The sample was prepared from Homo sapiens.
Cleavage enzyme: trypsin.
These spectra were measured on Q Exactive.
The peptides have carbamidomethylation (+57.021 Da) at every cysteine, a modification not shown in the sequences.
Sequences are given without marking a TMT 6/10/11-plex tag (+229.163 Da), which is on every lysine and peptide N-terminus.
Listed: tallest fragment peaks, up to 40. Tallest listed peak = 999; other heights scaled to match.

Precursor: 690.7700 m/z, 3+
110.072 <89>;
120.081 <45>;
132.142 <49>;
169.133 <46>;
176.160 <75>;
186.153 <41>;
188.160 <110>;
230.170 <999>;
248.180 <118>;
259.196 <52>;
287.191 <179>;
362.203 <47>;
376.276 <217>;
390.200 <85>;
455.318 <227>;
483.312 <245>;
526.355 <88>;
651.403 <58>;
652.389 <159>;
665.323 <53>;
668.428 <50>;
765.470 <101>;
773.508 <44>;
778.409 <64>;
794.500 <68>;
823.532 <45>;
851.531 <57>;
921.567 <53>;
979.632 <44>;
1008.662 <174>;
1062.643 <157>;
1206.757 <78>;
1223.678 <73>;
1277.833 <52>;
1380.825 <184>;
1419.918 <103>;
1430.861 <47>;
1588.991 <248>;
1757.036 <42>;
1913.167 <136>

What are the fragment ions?
230.170 = cleaved tag, 483.312 = b3, 455.318 = a3, 376.276 = y1, 287.191 = b1, 1008.662 = b6, 652.389 = y3, 1062.643 = y7, 765.470 = y4, 526.355 = int PAK, 390.200 = int LFE, 1206.757 = b8, 794.500 = y10^2, 651.403 = b5, 259.196 = a1, 120.081 = Imm-F

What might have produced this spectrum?
GPVPAKPTVLFEK (0.99)

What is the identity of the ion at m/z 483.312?
The ion b3 gives the peak at m/z 483.312; it corresponds to the first 3 residues (GPV), charge 1+.